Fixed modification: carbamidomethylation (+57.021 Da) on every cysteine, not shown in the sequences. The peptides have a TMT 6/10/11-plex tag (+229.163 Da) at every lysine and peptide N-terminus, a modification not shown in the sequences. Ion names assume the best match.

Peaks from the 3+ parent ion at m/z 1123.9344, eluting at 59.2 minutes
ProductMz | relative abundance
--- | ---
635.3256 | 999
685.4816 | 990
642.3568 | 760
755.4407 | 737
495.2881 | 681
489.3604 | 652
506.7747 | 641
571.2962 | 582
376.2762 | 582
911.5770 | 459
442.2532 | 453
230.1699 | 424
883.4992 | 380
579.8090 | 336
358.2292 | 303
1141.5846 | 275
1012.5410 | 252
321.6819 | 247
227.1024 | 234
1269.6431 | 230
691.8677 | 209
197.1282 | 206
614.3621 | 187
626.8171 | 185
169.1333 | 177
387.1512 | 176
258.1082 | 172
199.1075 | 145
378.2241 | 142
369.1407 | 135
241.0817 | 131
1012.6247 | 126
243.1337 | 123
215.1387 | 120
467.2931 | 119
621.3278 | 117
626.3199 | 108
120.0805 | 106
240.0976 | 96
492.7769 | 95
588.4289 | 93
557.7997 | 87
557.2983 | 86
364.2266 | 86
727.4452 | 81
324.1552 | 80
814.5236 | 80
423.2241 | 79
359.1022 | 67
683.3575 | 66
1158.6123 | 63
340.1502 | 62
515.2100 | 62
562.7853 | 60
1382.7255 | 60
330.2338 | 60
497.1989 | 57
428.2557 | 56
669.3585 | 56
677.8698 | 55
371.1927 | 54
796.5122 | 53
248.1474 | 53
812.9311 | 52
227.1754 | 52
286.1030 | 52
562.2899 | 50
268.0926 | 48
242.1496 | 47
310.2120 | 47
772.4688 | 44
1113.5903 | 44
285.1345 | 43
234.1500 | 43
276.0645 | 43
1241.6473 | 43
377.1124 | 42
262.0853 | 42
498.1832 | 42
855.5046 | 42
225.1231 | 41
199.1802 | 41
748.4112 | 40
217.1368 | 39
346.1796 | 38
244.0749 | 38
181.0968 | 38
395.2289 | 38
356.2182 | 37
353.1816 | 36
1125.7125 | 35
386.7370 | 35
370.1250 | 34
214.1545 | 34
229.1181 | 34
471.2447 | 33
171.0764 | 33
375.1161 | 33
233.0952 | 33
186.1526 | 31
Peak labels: {"y1": 376.2762, "y2": 489.3604, "y3": 588.4289, "y4": 685.4816, "y5": 814.5236, "y6": 911.5770, "y7": 1012.6247, "y8": 1125.7125, "b1": 358.2292, "b2": 495.2881, "b2++": 248.1474, "b3": 642.3568, "b3++": 321.6819, "b4": 755.4407, "b4++": 378.2241, "b5": 883.4992, "b5++": 442.2532, "b6": 1012.5410, "b6++": 506.7747, "b7": 1141.5846, "b7++": 571.2962, "b8": 1269.6431, "b8++": 635.3256, "b9": 1382.7255, "b9++": 691.8677, "b10++": 748.4112, "b11++": 812.9311, "y5-H2O": 796.5122, "b7-H2O++": 562.2899, "b7-NH3++": 562.7853, "b8-H2O++": 626.3199, "b8-NH3++": 626.8171, "b9-NH3++": 683.3575, "a1": 330.2338, "a2": 467.2931, "a3": 614.3621, "a4": 727.4452, "a5": 855.5046, "a7": 1113.5903, "a8": 1241.6473, "internal PV-CO": 169.1333, "internal TP-H2O": 181.0968, "internal PV": 197.1282, "internal TP": 199.1075, "internal IL-CO": 199.1802, "internal IQ-CO": 214.1545, "internal LT": 215.1387, "internal LE-H2O": 225.1231, "internal PE": 227.1024, "internal IL": 227.1754, "internal ID": 229.1181, "internal TM": 233.0952, "internal QE-H2O": 240.0976, "internal IQ": 242.1496, "internal LE": 243.1337, "internal CT-H2O": 244.0749, "internal QE": 258.1082, "internal CT": 262.0853, "internal DC": 276.0645, "internal HF": 285.1345, "internal PVL": 310.2120, "internal PEP": 324.1552, "internal TML": 346.1796, "internal IQE-H2O": 353.1816, "internal ILE": 356.2182, "internal DCT-H2O": 359.1022, "internal QEE-H2O": 369.1407, "internal IQE": 371.1927, "internal DCT": 377.1124, "internal QEE": 387.1512, "internal PEPV": 423.2241, "internal LEID": 471.2447, "internal QEEQ": 515.2100, "immonium F": 120.0805, "cleaved tag": 230.1699}
Best hit: QHFIQEEQILEIDCTMLTPEPVLK (almost certain, 99%)
Formula: C145[13C]8H247N33[15N]2O45S2 | Mass error: +1.4 ppm | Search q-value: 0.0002 | Species: Rattus norvegicus | Precursor neutral mass: 3368.781 Da | Order not shown by the fragments: I12-M16

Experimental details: The biological source of the sample is Rattus norvegicus. The sample: material: whole brain. Proteins were subjected to digestion with trypsin. The instrument was Orbitrap Fusion, and the fragmentation method was HCD.